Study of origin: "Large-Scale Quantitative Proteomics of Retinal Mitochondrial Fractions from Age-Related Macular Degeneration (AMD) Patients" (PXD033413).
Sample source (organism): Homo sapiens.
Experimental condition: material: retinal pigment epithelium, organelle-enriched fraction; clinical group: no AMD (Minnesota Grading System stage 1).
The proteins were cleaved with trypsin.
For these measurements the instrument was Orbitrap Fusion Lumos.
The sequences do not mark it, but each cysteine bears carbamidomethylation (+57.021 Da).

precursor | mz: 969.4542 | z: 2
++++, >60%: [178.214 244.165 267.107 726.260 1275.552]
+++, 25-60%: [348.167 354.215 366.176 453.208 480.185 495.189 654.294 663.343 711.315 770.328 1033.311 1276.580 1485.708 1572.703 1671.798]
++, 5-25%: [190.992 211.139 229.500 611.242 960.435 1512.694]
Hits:
1) HEVSPLPCHAVGPYSCK (probable)
Mods: only the fixed ones
Matched intensity: 49%
Bonds covered: 6 of 16
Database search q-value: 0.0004
Organism: Homo sapiens
Observed mass: 1936.894 Da
Order not shown by the fragments: H1-E2, P5-L6, P7-V11, P13-K17
Assigned peaks:
654.294  y5
711.315  y6 +G
1275.552  y11
1485.708  y13 +PL
1572.703  y14 +S
1671.798  y15 +V
267.107  b2 +HE
366.176  b3 +V
453.208  b4 +S
663.343  b6 +PL
348.167  b3-18
960.435  precursor-18^2